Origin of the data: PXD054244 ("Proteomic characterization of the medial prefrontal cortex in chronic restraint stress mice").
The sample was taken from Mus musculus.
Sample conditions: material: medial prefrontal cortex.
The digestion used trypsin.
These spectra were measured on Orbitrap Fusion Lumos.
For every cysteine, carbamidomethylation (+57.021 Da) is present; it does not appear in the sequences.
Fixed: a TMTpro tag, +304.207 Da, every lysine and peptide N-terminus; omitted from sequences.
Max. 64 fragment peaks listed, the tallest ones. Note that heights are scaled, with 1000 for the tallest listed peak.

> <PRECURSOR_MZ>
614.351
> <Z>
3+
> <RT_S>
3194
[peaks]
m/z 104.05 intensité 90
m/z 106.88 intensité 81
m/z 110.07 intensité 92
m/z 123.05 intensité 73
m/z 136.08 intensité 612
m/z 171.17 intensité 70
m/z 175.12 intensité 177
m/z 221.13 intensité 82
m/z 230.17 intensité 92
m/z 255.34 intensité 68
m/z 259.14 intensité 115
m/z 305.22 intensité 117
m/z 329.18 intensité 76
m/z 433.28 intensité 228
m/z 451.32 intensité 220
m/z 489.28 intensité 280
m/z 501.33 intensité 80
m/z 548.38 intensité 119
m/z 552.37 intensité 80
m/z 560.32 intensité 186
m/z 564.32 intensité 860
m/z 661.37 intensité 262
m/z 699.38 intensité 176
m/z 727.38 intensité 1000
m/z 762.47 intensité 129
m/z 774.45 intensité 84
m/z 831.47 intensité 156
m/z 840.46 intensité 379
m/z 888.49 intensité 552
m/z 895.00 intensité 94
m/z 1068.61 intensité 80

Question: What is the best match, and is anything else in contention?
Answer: GAMYLLGGLTAGGVTR
Certainty: 99%

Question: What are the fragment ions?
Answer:
104.05: immonium M
136.08: immonium Y
175.12: y_1
259.14: y_2-NH3
305.22: tag ion
329.18: GGLT internal
433.28: b_2
489.28: y_5
560.32: y_6
564.32: b_3
661.37: y_7
699.38: a_4
727.38: b_4
774.45: y_8
831.47: y_9
840.46: b_5
888.49: y_10